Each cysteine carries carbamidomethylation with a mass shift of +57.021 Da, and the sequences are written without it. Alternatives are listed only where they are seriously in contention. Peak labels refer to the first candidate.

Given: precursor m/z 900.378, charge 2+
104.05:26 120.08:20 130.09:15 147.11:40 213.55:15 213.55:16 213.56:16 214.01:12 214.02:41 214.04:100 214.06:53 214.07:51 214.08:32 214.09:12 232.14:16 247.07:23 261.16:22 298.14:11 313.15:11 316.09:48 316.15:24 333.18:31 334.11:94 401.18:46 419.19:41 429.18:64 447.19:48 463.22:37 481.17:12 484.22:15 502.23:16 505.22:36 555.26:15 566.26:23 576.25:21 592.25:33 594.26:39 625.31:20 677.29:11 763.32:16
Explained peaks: {"147.11": "y1", "333.18": "y3", "505.22": "y5", "592.25": "y6", "763.32": "y8", "677.29": "y15 2+", "247.07": "b2", "334.11": "b3", "447.19": "b4", "594.26": "b5", "130.09": "y1-NH3", "316.15": "y3-NH3", "316.09": "b3-H2O", "429.18": "b4-H2O", "576.25": "b5-H2O", "419.19": "a4", "566.26": "a5", "463.22": "DSLF internal", "104.05": "imm. M", "120.08": "imm. F"}
Proposed peptides:
- MDSLFGGGANSGNSGDGEK: 99%
Chemical formula: C71H110N22O31S
Monoisotopic mass: 1798.7428 Da
Bonds covered: 9 of 18
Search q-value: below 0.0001
Organism: Cryptococcus neoformans
Measured neutral mass: 1798.741 Da
Order not fixed by the main ion series: M1-D2, G6-S11, G12-N13, G15-D16, G17-E18

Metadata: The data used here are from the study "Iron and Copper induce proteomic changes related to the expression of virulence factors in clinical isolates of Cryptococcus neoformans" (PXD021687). The sample comes from Cryptococcus neoformans VNI. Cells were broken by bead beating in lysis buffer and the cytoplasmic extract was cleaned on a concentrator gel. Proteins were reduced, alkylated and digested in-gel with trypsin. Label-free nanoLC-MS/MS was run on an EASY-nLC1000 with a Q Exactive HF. Experimental condition: strain: clinical isolate 2807 (VNI); material: cytoplasmic protein extract of yeast cells; medium: minimal medium. enzyme=trypsin. Mass spectrometer used: Q Exactive HF.